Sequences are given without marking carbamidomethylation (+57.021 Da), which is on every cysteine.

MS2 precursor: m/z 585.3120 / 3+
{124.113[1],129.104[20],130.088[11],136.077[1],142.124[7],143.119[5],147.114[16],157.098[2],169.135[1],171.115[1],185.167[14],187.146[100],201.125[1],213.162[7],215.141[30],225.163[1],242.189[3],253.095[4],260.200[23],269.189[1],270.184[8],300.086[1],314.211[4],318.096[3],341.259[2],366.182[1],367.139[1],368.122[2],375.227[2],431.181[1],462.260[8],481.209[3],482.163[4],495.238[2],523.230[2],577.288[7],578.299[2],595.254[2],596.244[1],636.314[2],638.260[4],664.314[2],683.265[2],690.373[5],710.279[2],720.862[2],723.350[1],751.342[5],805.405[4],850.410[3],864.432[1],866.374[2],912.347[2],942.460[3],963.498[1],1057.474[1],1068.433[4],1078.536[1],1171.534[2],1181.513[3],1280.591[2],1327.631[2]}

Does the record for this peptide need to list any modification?
Yes, modified as follows: deamidation on N12.

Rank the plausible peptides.
TIVLGVNDHDIN(deam)SDLK
Confidence in the match: almost certain
Not ruled out: none

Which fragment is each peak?
129.104 = y1-H2O, 130.088 = y1-NH3, 143.119 = internal LG-CO, 147.114 = y1, 157.098 = internal GV, 171.115 = internal LG, 185.167 = internal IV-CO, 187.146 = a2, 213.162 = internal IV, 215.141 = b2, 242.189 = y2-H2O, 253.095 = internal DH, 260.200 = y2, 270.184 = internal VLG, 300.086 = internal N(deam)SD-H2O, 314.211 = b3, 318.096 = internal N(deam)SD, 366.182 = internal HDI, 367.139 = internal NDH, 368.122 = internal DHD, 375.227 = y3, 431.181 = internal DIN(deam)S, 462.260 = y4, 481.209 = internal DHDI, 482.163 = internal NDHD, 577.288 = y5, 578.299 = y5 M+1, 664.314 = y12^2, 690.373 = y6, 720.862 = y13^2, 805.405 = y7, 942.460 = y8, 1171.534 = y10, 1327.631 = y12

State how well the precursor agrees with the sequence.
The m/z calculates to 585.3037, so the error is +14.1 ppm.

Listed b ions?
b2 and b3.

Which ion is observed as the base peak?
Ion: a2. m/z: 187.146. Corresponds to the first 2 residues (TI), charge 1+, minus CO.